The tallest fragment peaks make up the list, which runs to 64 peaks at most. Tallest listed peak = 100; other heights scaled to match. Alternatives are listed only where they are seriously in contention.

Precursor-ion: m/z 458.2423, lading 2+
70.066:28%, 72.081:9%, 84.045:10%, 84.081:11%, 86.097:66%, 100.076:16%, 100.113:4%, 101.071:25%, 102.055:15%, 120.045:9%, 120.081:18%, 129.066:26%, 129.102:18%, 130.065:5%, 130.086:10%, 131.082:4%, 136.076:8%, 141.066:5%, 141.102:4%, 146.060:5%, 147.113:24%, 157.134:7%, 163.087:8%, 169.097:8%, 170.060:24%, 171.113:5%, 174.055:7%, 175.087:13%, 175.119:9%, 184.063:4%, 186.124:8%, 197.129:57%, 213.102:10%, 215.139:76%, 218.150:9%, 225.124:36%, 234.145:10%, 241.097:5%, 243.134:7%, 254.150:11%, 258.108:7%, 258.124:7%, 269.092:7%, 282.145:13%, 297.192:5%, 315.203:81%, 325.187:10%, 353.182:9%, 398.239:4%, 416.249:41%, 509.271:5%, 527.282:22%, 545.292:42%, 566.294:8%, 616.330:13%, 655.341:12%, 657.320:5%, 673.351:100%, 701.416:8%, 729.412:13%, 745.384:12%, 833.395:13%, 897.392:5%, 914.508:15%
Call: ELGAETPAK
Certainty: very high, 99%
Modified residues: none
Formula: C39H66N10O15
Monoisotopic mass: 914.4709 Da
Intensity explained: 66%
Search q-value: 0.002
Observed mass: 914.470 Da
Termini: one end was not made by the enzyme
Order taken from the database: E1-L2
Fragment annotation: {"P immonium": 70.066, "E-H2O immonium": 84.045, "K-NH3 immonium": 84.081, "L/I immonium": 86.097, "GA-CO internal": 101.071, "a1": 102.055, "GA internal": 129.066, "y1-H2O": 129.102, "y1-NH3": 130.086, "PA-CO internal": 141.102, "y1": 147.113, "PA internal": 169.097, "LG internal": 171.113, "a2": 215.139, "y2": 218.150, "b2-H2O": 225.124, "b2": 243.134, "GAE internal": 258.108, "b3-H2O": 282.145, "y3-H2O": 297.192, "y3": 315.203, "b4-H2O": 353.182, "y4-H2O": 398.239, "y4": 416.249, "y5-H2O": 527.282, "y5": 545.292, "y6": 616.330, "y7-H2O": 655.341, "y7": 673.351}

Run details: Species of origin: Nitrososphaera viennensis EN76. Sample details: strain: EN76; material: membrane fraction; medium: freshwater medium with ammonium chloride and pyruvate; setting: continuous bioreactor culture; extract: n-dodecyl-beta-D-maltoside solubilised membrane proteins, gel bands. The digesting enzyme was trypsin. Which instrument? Q Exactive HF. Fragments with a clear isotope pattern were recalculated as singly charged ions.